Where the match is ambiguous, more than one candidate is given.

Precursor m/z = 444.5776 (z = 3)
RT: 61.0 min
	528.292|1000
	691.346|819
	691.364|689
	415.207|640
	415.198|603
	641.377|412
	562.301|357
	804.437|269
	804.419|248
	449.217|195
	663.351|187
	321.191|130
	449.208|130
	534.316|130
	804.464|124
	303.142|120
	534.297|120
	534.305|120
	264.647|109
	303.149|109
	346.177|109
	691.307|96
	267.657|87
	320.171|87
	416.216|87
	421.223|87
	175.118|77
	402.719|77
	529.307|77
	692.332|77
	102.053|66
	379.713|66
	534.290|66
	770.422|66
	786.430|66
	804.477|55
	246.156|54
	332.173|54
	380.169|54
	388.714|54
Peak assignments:
175.118: y_1 +R
246.156: y_2 +A
528.292: y_5 +PAN
264.647: y_5++
641.377: y_6 +I
321.191: y_6++
691.346: b_8
804.419: b_9 +I
786.430: b_9-H2O
663.351: a_8
Call: GPAPSPSPIPANAR, probability 0.90
Mods: none
Precursor mass error: +8.7 ppm
Matched intensity: 39%
Cleavages seen: 4 of 13
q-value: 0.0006
Protein match: Pherophorin domain-containing protein (CHLRE_11g468800v5, A0A2K3D874)
Location: 23-36
Stretches of unproven order: G1-P8, P10-N12

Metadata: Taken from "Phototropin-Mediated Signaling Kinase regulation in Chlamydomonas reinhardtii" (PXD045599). The sample was prepared from Chlamydomonas reinhardtii. Protein digestion was performed with trypsin. Measured on TripleTOF 5600.